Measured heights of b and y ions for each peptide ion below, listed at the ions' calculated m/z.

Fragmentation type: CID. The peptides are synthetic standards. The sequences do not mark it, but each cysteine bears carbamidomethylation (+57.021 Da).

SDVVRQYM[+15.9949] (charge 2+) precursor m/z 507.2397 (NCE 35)
> (166.053,2900) <y1>
> (203.066,1200) <b2>
> (279.156,200) <b5++>
> (302.135,5400) <b3>
> (307.142,100) <y4++>
> (329.117,3101) <y2>
> (343.185,100) <b6++>
> (356.676,300) <y5++>
> (401.203,2800) <b4>
> (406.210,5801) <y6++>
> (424.717,1100) <b7++>
> (457.175,1400) <y3>
> (463.724,1600) <y7++>
> (557.304,2100) <b5>
> (613.276,10000) <y4>
> (685.363,3201) <b6>
> (712.345,8701) <y5>
> (811.413,2700) <y6>
> (848.426,6602) <b7>

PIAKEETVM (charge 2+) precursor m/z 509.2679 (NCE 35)
> (150.058,1444) <y1>
> (211.144,2333) <b2>
> (249.127,1444) <y2>
> (270.163,111) <b5++>
> (282.181,555) <b3>
> (334.684,778) <b6++>
> (350.174,444) <y3>
> (385.208,889) <b7++>
> (410.276,667) <b4>
> (434.742,10000) <b8++>
> (479.217,222) <y4>
> (539.319,444) <b5>
> (608.260,222) <y5>
> (668.361,2000) <b6>
> (736.355,889) <y6>
> (769.409,3223) <b7>
> (807.392,9556) <y7>
> (868.477,9668) <b8>
> (920.476,778) <y8>

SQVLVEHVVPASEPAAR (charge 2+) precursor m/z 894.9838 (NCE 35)
> (315.166,600) <b3>
> (414.246,1801) <y4>
> (428.250,400) <b4>
> (527.319,400) <b5>
> (543.289,200) <y5>
> (567.307,300) <y11++>
> (630.321,300) <y6>
> (631.828,300) <y12++>
> (656.361,500) <b6>
> (681.362,300) <y13++>
> (701.358,500) <y7>
> (737.904,800) <y14++>
> (787.438,600) <y15++>
> (793.420,2400) <b7>
> (798.410,10000) <y8>
> (897.479,200) <y9>
> (991.557,6001) <b9>
> (996.547,2900) <y10>
> (1088.610,100) <b10>
> (1133.606,3601) <y11>
> (1159.647,200) <b11>
> (1246.679,100) <b12>
> (1262.649,3101) <y12>
> (1361.717,1000) <y13>
> (1375.722,900) <b13>
> (1474.801,300) <y14>
> (1614.849,200) <b16>

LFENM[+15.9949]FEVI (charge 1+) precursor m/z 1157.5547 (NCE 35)
> (507.281,100) <y4>
> (651.281,800) <b5>
> (768.360,600) <y6>
> (798.349,800) <b6>
> (897.402,700) <y7>
> (927.392,2600) <b7>
> (1026.460,10000) <b8>

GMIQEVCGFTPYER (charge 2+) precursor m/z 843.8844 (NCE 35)
> (304.162,200) <y2>
> (430.212,200) <b4>
> (467.225,100) <y3>
> (559.254,900) <b5>
> (564.278,10000) <y4>
> (658.323,1801) <b6>
> (665.325,6201) <y5>
> (693.311,1000) <y11++>
> (749.853,1100) <y12++>
> (812.394,1400) <y6>
> (815.374,200) <y13++>
> (818.354,1801) <b7>
> (869.415,3201) <y7>
> (875.375,500) <b8>
> (1022.443,3799) <b9>
> (1029.446,5601) <y8>
> (1123.491,6401) <b10>
> (1128.514,2000) <y9>
> (1257.557,1400) <y10>
> (1383.607,300) <b12>
> (1385.615,500) <y11>
> (1512.650,500) <b13>